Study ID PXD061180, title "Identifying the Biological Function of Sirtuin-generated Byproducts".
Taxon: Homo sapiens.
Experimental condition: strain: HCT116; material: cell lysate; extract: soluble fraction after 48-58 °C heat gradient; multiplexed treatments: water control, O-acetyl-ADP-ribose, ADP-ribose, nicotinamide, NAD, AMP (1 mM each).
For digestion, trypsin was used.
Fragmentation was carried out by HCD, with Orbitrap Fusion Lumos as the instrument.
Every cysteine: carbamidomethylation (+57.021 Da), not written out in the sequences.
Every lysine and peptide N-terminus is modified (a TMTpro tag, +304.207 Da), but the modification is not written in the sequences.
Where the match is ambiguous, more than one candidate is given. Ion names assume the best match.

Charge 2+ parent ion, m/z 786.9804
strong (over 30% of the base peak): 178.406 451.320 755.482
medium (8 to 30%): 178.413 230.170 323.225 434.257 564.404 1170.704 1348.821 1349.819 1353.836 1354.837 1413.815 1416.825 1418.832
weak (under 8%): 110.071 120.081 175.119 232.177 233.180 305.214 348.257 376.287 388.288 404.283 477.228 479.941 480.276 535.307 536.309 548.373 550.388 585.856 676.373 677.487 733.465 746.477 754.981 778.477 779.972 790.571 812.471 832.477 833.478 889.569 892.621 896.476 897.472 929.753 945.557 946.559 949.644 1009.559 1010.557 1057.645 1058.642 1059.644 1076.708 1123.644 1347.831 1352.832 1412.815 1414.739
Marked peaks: 451.32 (y1), 564.40 (y2), 434.26 (b1), 305.21 (intact tag), 945.56 (b6-CH4SO), 677.49 (y3), 754.98 (precursor-CH4SO++), 1059.64 (b7-CH4SO iso1), 832.48 (b5-CH4SO), 1058.64 (b7-CH4SO), 778.48 (precursor-NH3++), 535.31 (b2), 1009.56 (b6), 790.57 (y4), 896.48 (b5)
Likeliest peptide: ETM[Oxidation]TLILK
Confidence in the match: highly likely, 90%
Modifications: oxidation on M3
Molecular formula: C58[13C]14H127N11[15N]4O20S
Calculated mass: 1571.9454 Da
Backbone bonds with an ion: 6 of 7
Species: Homo sapiens
Observed mass: 1571.946 Da
Residues whose order the peaks leave open: M3-T4